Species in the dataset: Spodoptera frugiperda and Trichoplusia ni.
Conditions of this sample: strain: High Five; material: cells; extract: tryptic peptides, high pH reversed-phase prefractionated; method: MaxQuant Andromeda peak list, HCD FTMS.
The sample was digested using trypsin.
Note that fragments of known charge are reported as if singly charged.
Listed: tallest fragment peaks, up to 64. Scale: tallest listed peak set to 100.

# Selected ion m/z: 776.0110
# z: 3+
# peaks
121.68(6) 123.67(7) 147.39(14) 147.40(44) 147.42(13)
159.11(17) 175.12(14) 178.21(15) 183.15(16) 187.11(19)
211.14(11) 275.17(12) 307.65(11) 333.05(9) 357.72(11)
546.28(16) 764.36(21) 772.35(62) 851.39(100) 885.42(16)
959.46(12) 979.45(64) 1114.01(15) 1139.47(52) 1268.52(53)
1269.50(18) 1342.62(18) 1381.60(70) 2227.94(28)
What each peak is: y1 +R = 175.12, y4 +QGW = 546.28, y6 +SM = 764.36, y7 +S = 851.39, y9 +GA = 979.45, y10 +C(cam) = 1139.47, y11 +E = 1268.52, y12 +L = 1381.60, b2 +VS = 187.11, a2 = 159.11
Suggested sequence: VSSDEANNKLEC(cam)GASSMQGWR
Certainty: probable, 90%
PTMs: carbamidomethylation on C12; Calculated mass: 2325.0114 Da; Precursor mass error: -0.1 ppm; Intensity explained: 56%; Measured neutral mass: 2325.011 Da; Order taken from the database: V1-S2, S3-K9, G13-A14, S16-M17, Q18-W20